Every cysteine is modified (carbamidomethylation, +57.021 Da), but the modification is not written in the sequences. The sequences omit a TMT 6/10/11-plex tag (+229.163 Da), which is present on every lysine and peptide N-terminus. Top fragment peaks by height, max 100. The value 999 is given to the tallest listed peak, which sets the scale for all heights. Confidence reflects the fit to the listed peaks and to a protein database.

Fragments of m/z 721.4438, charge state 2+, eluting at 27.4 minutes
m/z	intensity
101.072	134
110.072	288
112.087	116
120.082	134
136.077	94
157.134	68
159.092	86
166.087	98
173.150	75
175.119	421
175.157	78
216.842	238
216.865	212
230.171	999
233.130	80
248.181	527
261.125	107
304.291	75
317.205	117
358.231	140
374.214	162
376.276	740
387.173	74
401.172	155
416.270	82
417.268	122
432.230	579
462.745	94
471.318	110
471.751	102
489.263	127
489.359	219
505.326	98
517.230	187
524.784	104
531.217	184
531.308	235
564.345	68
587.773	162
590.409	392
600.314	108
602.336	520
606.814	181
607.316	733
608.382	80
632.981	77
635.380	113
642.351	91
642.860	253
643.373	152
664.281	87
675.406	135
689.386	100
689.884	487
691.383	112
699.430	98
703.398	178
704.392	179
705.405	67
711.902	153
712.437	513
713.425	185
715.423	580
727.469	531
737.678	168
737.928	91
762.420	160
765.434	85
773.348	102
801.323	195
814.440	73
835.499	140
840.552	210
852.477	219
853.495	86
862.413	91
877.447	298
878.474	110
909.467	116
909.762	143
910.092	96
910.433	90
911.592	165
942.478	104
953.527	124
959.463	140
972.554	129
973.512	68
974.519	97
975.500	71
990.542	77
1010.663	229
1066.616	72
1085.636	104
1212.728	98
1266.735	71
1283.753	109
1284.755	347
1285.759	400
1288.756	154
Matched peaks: y1 +K at 376.276, y2 +L at 489.359, y3 +T at 590.409, y4 +H at 727.469, y5 +I at 840.552, y6 +A at 911.592, y7 +V at 1010.663, b1 +S at 317.205, b2 +D at 432.230, b3 +V at 531.308, b4 +A at 602.336, b5 +I at 715.423, b6 +H at 852.477, b7 +T at 953.527, b8 +L at 1066.616, precursor-H2O(2+) at 712.437, immonium H at 110.072, intact tag at 230.171
Assignment: SDVAIHTLK (99%)
Elemental formula: C59[13C]8H114N14[15N]2O18
Error: +1.7 ppm
Explained intensity: 36%
Backbone bonds with an ion: 8 of 8
Protein's organism: Rattus norvegicus
Neutral mass: 1440.873 Da

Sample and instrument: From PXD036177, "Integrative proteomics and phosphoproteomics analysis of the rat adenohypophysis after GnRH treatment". In terms of species, the sample is from Rattus norvegicus. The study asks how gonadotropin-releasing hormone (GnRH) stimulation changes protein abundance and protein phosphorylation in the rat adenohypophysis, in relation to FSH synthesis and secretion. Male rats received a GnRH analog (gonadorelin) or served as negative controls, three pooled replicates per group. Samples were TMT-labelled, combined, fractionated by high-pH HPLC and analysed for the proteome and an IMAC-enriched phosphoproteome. The sample was digested using trypsin. Setup: Q Exactive HF, HCD.